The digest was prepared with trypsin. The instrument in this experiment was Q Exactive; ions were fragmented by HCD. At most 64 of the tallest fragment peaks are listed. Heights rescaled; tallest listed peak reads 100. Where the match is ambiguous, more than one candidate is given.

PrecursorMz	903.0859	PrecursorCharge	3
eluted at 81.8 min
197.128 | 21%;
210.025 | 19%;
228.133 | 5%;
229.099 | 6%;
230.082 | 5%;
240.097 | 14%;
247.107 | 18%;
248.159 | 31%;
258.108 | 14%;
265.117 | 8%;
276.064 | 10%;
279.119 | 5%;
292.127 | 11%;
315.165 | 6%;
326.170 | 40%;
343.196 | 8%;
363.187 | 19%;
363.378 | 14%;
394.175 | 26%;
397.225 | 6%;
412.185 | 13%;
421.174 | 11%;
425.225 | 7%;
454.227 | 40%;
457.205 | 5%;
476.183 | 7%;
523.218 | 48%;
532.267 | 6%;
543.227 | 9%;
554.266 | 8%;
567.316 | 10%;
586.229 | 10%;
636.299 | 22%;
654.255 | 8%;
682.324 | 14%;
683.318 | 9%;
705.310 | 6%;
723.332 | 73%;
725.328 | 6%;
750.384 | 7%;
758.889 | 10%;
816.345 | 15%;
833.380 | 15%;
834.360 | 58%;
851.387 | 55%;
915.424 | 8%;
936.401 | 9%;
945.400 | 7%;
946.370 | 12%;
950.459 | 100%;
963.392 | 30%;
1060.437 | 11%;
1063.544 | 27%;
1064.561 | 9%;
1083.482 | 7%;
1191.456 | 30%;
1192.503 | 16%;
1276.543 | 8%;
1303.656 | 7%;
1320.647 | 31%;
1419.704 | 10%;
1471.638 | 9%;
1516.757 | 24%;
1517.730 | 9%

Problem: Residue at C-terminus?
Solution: The residue is lysine (K).

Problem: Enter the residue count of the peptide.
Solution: The peptide is 22 residues long.

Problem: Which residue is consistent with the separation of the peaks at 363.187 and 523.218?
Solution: The residue mass of cysteine (C) with carbamidomethylation is 160.031, which matches the gap of 160.031.

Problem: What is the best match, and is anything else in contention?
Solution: YTFMYQEPMPVEQLVQSLC(cam)DTK
Estimated confidence: 99%

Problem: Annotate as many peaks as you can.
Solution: 197.128: int. PV, 228.133: int. VQ, 229.099: int. PM, 240.097: int. QE-H2O, 247.107: b2-H2O, 248.159: y2, 258.108: int. QE, 265.117: b2, 276.064: int. C(cam)D, 292.127: int. YQ, 315.165: int. VQS, 326.170: int. PVE, 363.187: y3, 394.175: b3-H2O, 412.185: b3, 454.227: int. PVEQ, 476.183: int. SLC(cam)D, 523.218: y4, 532.267: y9++, 543.227: b4, 554.266: int. PMPVE, 567.316: int. PVEQL, 636.299: y5, 682.324: int. PMPVEQ, 705.310: y6-H2O, 723.332: y6, 750.384: y13-NH3++, 758.889: y13++, 816.345: b6-H2O, 833.380: y7-H2O, 834.360: b6, 851.387: y7, 946.370: b7-NH3, 950.459: y8, 963.392: b7, 1060.437: b8, 1063.544: y9, 1320.647: y11, 1419.704: y12, 1516.757: y13

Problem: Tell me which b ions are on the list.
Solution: b2, b3, b4, b6, b7 and b8.

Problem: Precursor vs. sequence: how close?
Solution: The deviation from the calculated m/z of 903.0866 is -0.8 ppm.